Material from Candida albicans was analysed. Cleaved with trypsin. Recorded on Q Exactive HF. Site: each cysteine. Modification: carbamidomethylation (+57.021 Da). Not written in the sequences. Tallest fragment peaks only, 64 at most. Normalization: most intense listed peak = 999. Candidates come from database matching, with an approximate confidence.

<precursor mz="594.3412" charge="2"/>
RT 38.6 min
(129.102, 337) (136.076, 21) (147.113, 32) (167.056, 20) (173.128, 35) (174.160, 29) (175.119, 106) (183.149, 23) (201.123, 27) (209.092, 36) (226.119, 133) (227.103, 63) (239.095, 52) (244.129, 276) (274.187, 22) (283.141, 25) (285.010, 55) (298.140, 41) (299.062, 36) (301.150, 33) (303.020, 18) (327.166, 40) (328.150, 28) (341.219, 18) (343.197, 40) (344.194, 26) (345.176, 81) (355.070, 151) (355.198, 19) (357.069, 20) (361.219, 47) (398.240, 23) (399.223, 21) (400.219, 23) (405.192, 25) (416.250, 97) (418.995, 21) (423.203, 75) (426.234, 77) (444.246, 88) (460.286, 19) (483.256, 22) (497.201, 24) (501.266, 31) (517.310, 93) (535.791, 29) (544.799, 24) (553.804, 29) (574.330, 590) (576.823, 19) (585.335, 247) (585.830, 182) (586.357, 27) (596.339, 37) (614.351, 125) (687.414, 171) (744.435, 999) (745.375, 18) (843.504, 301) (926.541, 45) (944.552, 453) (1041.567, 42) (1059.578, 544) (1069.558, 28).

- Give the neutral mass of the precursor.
  Evaluating 2 × (m/z − 1.00728) gives 1186.668 Da.

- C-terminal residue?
  Arginine (R)

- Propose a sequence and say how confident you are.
  KDTVGIGGVSVR (very high)

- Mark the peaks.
  int. TV-CO 173.128
y1 175.119
int. TV 201.123
b2-H2O 226.119
b2-NH3 227.103
b2 244.129
y2 274.187
int. GGVS 301.150
b3-H2O 327.166
b3-NH3 328.150
int. GVSV 343.197
y3-NH3 344.194
b3 345.176
y3 361.219
a4 416.250
b4-H2O 426.234
b4 444.246
y4 460.286
b5-H2O 483.256
b5 501.266
y5 517.310
y6 574.330
parent-H2O²⁺ 585.335
parent-NH3²⁺ 585.830
a6 586.357
b6-H2O 596.339
b6 614.351
y7 687.414
y8 744.435
y9 843.504
y10-H2O 926.541
y10 944.552
y11-H2O 1041.567
y11 1059.578

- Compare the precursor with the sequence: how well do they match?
  With a calculated m/z of 594.3408, the error comes to +0.7 ppm.